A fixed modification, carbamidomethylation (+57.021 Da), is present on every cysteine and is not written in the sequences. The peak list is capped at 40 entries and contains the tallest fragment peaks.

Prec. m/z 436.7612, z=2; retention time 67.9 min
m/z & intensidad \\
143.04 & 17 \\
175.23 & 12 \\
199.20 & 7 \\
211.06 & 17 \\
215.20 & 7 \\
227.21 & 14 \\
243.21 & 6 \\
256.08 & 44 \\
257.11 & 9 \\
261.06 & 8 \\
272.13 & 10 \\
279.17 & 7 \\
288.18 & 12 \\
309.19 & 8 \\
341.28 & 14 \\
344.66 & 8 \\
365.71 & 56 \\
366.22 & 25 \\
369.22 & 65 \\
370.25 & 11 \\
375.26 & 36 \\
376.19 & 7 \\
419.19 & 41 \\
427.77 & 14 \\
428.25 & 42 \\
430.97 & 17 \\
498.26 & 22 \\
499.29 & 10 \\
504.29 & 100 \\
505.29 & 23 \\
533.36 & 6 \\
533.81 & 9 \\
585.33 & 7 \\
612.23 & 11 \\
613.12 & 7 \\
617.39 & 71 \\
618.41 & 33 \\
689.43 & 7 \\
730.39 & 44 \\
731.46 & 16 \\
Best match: AALLESLR
How sure: 0.99
Mods: none; Formula: C38H69N11O12; Matched intensity: 71%; Organism: Prymnesium parvum; Neutral mass: 871.508 Da
Fragment ions: y1 at 175.23, y2 at 288.18, y3 at 375.26, y4 at 504.29, y5 at 617.39, y5 2+ at 309.19, y6 at 730.39, y6 2+ at 365.71, b2 at 143.04, b3 at 256.08, b4 at 369.22, b5 at 498.26, b6 at 585.33, a4 at 341.28, parent-H2O 2+ at 427.77, b4 M+1 at 370.25, y3 M+1 at 376.19, b5 M+1 at 499.29, y4 M+1 at 505.29, y5 M+1 at 618.41, y6 M+1 at 731.46

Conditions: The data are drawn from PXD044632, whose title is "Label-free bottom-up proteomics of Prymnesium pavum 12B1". The analysed material came from Prymnesium parvum. Sample details: strain: 12B1; material: lyophilized cell pellet; extract: tryptic peptides (urea/SDS lysate). The proteins were cleaved with trypsin. Run on Orbitrap Fusion, fragmented with CID. Fragment tolerance: 0.5 m/z.